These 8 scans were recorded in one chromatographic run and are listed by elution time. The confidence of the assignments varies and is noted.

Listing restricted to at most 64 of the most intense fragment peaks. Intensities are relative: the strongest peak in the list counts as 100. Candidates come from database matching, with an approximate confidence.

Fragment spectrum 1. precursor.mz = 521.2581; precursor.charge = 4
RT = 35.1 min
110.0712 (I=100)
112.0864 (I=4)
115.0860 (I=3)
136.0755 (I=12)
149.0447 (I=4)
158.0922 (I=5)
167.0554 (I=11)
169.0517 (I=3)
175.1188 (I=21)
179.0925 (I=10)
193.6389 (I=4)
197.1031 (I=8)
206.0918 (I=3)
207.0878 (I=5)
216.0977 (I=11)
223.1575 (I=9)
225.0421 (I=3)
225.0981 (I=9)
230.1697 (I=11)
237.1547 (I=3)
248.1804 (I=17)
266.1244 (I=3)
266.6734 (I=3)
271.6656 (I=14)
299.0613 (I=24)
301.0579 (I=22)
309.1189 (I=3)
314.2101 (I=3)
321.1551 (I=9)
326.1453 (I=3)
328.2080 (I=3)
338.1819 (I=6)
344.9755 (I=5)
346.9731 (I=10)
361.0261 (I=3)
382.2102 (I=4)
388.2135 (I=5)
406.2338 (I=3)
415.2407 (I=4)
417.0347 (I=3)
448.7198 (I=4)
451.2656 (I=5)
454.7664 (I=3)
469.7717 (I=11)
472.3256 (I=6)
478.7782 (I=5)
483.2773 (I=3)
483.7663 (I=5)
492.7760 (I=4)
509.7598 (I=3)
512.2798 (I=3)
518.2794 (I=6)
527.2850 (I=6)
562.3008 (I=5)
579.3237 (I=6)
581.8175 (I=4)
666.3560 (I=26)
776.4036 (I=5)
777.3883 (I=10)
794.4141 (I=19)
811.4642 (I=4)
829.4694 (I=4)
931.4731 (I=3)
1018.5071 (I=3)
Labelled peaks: y1 +R 175.1188, y2 +Y 338.1819, y3 +I 451.2656, y4 +Q 579.3237, y5 +S 666.3560, y6 +Q 794.4141, y7 +H 931.4731, y8 +S 1018.5071, y8^2 509.7598, b1^2 +(tmt)-R 193.6389, b2^2 +S 237.1547, y1-17 158.0922, y2-17 321.1551, y4-17 562.3008, y6-18 776.4036, y6-17 777.3883, b3-98^2 271.6656, b4-98^2 328.2080, b6-98 829.4694, b6-98^2 415.2407, b7-98^2 483.7663, b8-98^2 527.2850, SH-28 internal 197.1031, SH-18 internal 207.0878, QS internal 216.0977, SH internal 225.0981, HQ internal 266.1244, H immonium 110.0712, R-17 immonium 112.0864, Y immonium 136.0755, whole tag 230.1697
First choice: (tmt)-RSS(ph)LSSHSHQSQIYR
Conf.: moderate, 80%
Alternative assignments: (tmt)-RS(ph)SLSSHSHQSQIYR (very weak, 15%)

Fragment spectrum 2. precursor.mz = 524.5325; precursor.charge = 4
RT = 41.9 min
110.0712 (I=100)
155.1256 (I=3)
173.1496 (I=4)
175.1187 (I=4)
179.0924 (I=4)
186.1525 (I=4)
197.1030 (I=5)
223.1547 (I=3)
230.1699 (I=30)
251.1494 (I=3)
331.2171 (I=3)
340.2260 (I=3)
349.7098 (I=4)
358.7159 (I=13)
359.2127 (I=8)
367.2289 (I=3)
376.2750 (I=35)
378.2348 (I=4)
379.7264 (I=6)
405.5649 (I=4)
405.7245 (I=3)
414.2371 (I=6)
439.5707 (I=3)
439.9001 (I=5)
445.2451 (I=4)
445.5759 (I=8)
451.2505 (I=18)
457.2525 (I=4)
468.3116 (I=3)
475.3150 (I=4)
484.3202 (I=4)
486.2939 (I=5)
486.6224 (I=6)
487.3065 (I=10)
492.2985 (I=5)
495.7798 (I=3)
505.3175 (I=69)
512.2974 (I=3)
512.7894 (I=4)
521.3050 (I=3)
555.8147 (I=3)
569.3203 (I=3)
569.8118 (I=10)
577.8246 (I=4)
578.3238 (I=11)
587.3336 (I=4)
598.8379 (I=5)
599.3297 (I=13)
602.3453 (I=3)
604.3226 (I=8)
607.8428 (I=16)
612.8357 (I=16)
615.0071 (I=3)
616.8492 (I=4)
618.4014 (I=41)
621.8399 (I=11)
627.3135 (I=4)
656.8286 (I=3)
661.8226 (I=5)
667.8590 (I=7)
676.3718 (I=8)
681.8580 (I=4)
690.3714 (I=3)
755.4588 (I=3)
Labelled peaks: y1 +K(tmt) 376.2750, y2 +E 505.3175, y3 +L 618.4014, y4 +H 755.4588, y4^2 378.2348, b1 +(tmt)-E 359.2127, b3 +SR 602.3453, b4^2 +R 379.7264, b8^2 627.3135, y2-18 487.3065, b5-98^2 414.2371, b7-98^2 521.3050, b8-98^2 578.3238, b9-98^2 621.8399, b9-18^2 661.8226, b10-98^2 690.3714, a1 331.2171, HL-28 internal 223.1547, HL internal 251.1494, H immonium 110.0712, whole tag 230.1699
First choice: (tmt)-ESRRS(ph)LTNSHLEK(tmt)
Conf.: strong, 90%
Share of listed intensity explained: 60%; Cleavages seen: 8 of 12; Stretches of unproven order: S2-R3, S5-N8

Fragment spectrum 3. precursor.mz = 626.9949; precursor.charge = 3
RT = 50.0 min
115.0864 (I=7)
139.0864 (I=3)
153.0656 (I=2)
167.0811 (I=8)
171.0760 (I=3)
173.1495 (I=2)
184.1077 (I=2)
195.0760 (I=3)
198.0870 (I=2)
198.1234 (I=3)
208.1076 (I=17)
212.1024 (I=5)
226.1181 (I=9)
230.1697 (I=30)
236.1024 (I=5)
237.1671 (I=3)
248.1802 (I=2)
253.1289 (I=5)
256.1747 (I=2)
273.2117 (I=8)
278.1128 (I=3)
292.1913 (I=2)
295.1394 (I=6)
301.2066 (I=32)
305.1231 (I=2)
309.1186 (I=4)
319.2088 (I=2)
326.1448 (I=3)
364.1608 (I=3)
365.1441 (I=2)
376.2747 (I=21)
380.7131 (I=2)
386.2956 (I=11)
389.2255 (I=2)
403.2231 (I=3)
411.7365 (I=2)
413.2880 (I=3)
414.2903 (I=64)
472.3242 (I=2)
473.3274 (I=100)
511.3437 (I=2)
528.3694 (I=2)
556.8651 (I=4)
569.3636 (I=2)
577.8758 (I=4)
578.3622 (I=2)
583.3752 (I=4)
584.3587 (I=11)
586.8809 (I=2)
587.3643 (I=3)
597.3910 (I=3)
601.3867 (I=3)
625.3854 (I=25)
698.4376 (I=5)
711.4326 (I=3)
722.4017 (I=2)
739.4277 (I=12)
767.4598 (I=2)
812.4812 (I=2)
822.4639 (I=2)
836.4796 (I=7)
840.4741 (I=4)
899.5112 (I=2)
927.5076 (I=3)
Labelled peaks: y1 +K(tmt) 376.2747, y2 +P 473.3274, y2^2 237.1671, y3 +Q 601.3867, y4 +P 698.4376, b1 +(tmt)-A 301.2066, b2 +L 414.2903, b3 +P 511.3437, b4 +N 625.3854, b5 +N 739.4277, b6 +T 840.4741, b7 +S 927.5076, y3-18 583.3752, y3-17 584.3587, y5-98 767.4598, b5-17 722.4017, b6-18 822.4639, a1 273.2117, a2 386.2956, a4 597.3910, a5 711.4326, a6 812.4812, a7 899.5112, PN-28 internal 184.1077, PQ-28 internal 198.1234, PN internal 212.1024, PQ internal 226.1181, PNN internal 326.1448, whole tag 230.1697
First choice: (tmt)-ALPNNTSSS(ph)PQPK(tmt)
Conf.: moderate, 75%
Alternative assignments: (tmt)-ALPNNTSS(ph)SPQPK(tmt) (very weak, 20%)

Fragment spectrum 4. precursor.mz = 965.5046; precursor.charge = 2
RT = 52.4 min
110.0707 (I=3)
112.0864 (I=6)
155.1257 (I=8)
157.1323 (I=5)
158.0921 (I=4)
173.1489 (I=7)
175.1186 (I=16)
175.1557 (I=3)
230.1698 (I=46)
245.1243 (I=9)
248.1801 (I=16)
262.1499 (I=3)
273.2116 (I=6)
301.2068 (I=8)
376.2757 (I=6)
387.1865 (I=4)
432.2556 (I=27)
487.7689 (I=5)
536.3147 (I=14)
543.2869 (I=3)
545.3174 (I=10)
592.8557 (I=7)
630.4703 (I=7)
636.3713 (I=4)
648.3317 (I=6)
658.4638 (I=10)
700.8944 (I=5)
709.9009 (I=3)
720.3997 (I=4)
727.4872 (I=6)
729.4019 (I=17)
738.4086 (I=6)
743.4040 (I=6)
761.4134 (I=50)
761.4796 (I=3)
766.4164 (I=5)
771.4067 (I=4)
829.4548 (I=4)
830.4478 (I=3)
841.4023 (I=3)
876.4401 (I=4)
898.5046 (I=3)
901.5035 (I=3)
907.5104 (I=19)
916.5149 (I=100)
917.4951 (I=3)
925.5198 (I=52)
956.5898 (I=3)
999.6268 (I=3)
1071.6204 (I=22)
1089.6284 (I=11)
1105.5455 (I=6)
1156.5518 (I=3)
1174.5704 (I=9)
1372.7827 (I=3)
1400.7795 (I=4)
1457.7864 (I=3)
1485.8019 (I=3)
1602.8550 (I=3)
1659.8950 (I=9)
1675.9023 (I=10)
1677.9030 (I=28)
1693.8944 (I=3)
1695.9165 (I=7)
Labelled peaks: y1 +R 175.1186, y2 +S 262.1499, y4 +GI 432.2556, y6 +SE 648.3317, y7 +L 761.4134, y8 +D 876.4401, y10 +TQ 1105.5455, b1 +(tmt)-A 301.2068, b2 +K(tmt) 658.4638, y1-17 158.0921, y2-17 245.1243, y5-18 543.2869, y7-18 743.4040, y11-98 1174.5704, y12-98^2 766.4164, b3-98 727.4872, b5-98 956.5898, b6-98 1071.6204, b6-98^2 536.3147, b7-98^2 592.8557, b8-98^2 636.3713, b9-98 1400.7795, b9-98^2 700.8944, b10-98 1457.7864, b10-98^2 729.4019, b12-98^2 829.4548, a1 273.2116, a2 630.4703, prec-98^2 916.5149, LSEG internal 387.1865, R-17 immonium 112.0864, whole tag 230.1698
First choice: (tmt)-AK(tmt)S(ph)TQDLSEGISR
Conf.: very strong, 98%
Share of listed intensity explained: 63%; Cleavages seen: 9 of 12; Stretches of unproven order: T4-Q5, S8-E9, G10-I11

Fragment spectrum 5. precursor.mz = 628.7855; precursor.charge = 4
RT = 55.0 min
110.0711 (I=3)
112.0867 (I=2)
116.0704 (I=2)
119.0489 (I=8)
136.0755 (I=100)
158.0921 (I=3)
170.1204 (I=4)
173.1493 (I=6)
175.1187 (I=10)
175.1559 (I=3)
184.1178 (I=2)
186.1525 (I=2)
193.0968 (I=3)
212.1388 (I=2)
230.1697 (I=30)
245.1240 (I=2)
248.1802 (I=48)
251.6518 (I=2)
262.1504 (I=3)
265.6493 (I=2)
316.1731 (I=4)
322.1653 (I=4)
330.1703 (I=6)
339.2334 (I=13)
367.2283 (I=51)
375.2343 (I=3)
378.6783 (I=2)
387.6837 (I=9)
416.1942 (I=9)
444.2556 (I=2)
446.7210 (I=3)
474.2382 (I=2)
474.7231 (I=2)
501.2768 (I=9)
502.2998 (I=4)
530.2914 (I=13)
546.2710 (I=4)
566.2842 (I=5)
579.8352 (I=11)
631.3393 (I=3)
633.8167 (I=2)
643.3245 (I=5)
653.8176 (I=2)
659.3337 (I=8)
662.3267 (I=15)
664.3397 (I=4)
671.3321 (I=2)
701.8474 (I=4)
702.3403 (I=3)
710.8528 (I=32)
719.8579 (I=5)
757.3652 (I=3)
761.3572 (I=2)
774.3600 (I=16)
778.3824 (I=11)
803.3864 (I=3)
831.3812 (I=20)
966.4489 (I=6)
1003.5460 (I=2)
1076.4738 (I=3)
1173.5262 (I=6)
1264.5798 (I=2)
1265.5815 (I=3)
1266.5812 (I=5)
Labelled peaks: y1 +R 175.1187, b1 +(tmt)-H 367.2283, b1^2 184.1178, b2 +Y 530.2914, b2^2 265.6493, y1-17 158.0921, a1 339.2334, a2 502.2998, H immonium 110.0711, R-17 immonium 112.0867, Y immonium 136.0755, whole tag 230.1697
First choice: (tmt)-HYLDLSHATIEM(ox)Y(ph)TS(ph)IGR
Conf.: very weak, 15%
Alternative assignments: (tmt)-HYLDLSHATIEM(ox)Y(ph)T(ph)SIGR (very weak, 10%); (tmt)-HYLDLSHATIEM(ox)YT(ph)S(ph)IGR (very weak, 5%); (tmt)-HYLDLS(ph)HATIEM(ox)Y(ph)TSIGR (very weak, 5%); another sequence or form (moderate, 65%)

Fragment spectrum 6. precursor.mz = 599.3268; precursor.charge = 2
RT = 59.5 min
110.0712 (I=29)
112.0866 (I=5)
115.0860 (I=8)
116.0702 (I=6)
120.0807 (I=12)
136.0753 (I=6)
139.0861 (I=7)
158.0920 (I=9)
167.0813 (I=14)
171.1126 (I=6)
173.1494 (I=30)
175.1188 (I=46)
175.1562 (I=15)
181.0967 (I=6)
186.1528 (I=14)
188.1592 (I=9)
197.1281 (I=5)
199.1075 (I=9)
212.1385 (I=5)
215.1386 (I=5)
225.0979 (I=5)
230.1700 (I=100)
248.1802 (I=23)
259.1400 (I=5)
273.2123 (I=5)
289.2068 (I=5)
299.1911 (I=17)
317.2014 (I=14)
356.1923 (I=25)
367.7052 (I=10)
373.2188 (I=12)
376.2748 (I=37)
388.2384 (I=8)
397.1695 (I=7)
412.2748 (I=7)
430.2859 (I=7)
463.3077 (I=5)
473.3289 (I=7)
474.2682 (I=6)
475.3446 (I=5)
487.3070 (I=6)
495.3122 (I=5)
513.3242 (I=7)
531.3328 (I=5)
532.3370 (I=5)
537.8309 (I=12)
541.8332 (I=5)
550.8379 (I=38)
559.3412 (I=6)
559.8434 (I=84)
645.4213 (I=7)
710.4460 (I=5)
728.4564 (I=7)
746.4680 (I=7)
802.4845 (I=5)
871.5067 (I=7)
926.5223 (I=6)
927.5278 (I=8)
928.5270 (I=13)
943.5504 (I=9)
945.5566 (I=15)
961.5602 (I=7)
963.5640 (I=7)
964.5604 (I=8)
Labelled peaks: y1 +R 175.1188, y3 +PT 373.2188, y4 +T 474.2682, b1 +(tmt)-S 317.2014, b2 +L 430.2859, y1-17 158.0920, y2-17 259.1400, y3-17 356.1923, b2-18 412.2748, b3-98 513.3242, a1 289.2068, R-17 immonium 112.0866, whole tag 230.1700
First choice: (tmt)-SLT(ph)LTPTR
Conf.: weak, 45%
Alternative assignments: (tmt)-SLTLT(ph)PTR (very weak, 35%); (tmt)-S(ph)LTLTPTR (very weak, 15%)

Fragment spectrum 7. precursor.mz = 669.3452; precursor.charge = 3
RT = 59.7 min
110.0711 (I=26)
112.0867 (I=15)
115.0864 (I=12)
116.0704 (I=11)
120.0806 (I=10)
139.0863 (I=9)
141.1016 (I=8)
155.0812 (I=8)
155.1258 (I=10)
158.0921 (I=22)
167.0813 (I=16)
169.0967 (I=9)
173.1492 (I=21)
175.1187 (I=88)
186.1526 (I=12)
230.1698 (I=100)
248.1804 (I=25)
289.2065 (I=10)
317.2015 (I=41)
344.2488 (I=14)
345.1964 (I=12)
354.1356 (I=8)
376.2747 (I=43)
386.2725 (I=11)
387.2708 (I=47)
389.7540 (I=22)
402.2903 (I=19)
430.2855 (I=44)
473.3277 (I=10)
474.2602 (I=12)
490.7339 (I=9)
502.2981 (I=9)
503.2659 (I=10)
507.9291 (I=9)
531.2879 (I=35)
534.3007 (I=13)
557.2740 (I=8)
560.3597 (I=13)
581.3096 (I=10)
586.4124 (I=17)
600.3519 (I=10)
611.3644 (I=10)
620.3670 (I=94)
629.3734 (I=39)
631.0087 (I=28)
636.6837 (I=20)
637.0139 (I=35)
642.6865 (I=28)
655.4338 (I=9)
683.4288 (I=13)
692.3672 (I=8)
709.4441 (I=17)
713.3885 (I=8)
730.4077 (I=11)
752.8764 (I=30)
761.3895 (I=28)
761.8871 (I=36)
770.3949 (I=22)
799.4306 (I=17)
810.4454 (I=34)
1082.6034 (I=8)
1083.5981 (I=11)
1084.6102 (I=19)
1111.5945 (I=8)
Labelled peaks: y1 +R 175.1187, y3 +LV 387.2708, y4 +D 502.2981, y6 +VE 730.4077, b1 +(tmt)-R 386.2725, y1-17 158.0921, y6-17 713.3885, y7-98 799.4306, y13-98^2 761.8871, b4-17 692.3672, b11-98^2 761.3895, prec-98^3 636.6837, H immonium 110.0711, R-17 immonium 112.0867, F immonium 120.0806, whole tag 230.1698, prec-98^3 M+1 637.0139
First choice: (tmt)-REHGPFRS(ph)VEDLVR
Conf.: strong, 90%
Share of listed intensity explained: 36%; Cleavages seen: 5 of 13; Stretches of unproven order: E2-S8, V9-E10, L12-V13

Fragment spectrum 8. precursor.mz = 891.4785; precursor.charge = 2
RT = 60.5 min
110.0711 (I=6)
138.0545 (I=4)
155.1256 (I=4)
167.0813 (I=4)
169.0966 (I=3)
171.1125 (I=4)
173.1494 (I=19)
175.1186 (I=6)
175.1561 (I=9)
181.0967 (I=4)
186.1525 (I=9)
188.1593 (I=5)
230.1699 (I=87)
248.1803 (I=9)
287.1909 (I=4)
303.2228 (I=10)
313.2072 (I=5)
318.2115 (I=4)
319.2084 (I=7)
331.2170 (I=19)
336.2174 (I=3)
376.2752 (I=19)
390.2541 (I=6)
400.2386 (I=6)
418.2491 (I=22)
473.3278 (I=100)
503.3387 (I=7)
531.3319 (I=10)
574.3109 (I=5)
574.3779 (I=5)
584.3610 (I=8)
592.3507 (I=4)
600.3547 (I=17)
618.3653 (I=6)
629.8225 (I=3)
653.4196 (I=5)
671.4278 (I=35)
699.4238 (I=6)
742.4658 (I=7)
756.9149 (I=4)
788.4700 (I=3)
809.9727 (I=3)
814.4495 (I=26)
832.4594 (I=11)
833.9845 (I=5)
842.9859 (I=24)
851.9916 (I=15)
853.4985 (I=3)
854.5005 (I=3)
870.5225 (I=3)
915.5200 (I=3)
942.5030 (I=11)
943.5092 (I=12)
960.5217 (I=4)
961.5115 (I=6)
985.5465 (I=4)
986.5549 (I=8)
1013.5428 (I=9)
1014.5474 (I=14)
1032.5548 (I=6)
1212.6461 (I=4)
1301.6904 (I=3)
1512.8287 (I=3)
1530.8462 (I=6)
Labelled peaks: y1 +K(tmt) 376.2752, y2 +P 473.3278, y3 +T 574.3779, y4 +P 671.4278, y5 +A 742.4658, y6 +Q 870.5225, y7 +D 985.5465, b1 +(tmt)-T 331.2170, b2 +S 418.2491, b3 +L 531.3319, y4-18 653.4196, y6-17 853.4985, b2-18 400.2386, b4-98 600.3547, b5-98 699.4238, b6-98 814.4495, b7-98 942.5030, b8-98 1013.5428, a1 303.2228, a2 390.2541, a3 503.3387, AP internal 169.0966, whole tag 230.1699, y6-17 M+1 854.5005, b7-98 M+1 943.5092
First choice: (tmt)-TSLS(ph)VDQAPTPK(tmt)
Conf.: very strong, 99%
Share of listed intensity explained: 63%; Cleavages seen: 10 of 11; Stretches of unproven order: S4-V5

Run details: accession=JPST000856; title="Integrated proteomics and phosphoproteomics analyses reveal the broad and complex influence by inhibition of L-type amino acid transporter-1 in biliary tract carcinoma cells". The sample originates from Homo sapiens. Recorded for this sample: strain: HuCCT1; material: biliary tract cancer cells; extract: IMAC phosphopeptide enrichment. Digestion of the proteins employed trypsin. The experiment used Q Exactive as its mass spectrometer.